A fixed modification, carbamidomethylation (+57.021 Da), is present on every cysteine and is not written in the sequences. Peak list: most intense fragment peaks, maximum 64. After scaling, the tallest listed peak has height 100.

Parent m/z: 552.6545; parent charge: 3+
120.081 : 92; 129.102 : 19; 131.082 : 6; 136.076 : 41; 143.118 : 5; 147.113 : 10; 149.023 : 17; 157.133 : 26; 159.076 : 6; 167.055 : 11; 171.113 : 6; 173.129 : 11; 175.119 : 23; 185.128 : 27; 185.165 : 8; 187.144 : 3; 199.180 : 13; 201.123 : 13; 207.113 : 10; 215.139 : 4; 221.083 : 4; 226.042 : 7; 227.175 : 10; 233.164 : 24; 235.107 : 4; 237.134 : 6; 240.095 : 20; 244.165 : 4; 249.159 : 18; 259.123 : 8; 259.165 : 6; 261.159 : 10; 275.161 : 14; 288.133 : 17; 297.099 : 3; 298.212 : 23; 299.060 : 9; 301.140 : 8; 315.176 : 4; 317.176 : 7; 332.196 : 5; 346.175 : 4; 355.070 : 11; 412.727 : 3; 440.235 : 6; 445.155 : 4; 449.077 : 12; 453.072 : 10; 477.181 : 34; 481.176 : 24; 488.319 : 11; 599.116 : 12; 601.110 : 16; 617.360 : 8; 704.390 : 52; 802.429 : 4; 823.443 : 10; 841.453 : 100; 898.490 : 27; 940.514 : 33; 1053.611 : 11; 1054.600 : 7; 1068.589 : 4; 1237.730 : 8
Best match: ASFIALLVHSELLSR (high, 99%)
PTMs: none; Formula: C76H126N20O21; Monoisotopic mass: 1654.9406 Da; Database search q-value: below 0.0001; Protein match: Putative proteasome inhibitor (G4VGG1); Organism: Schistosoma mansoni; Residues the ladder does not order: A1-S2, F3-I4, A5-L6, L12-S14
Peak identities:
mz,ion
120.081,imm. F
131.082,a2
159.076,b2
175.119,y1
288.133,b3-H2O
298.212,IAL internal
332.196,FIA internal
488.319,y4
617.360,y5
704.390,y6
823.443,y7-H2O
841.453,y7
940.514,y8
1053.611,y9
1237.730,y11

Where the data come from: The material is from Schistosoma mansoni. The sample: material: male head; time: adult, 45 days after mouse infection; sex: male. The protein sample was treated with trypsin for digestion.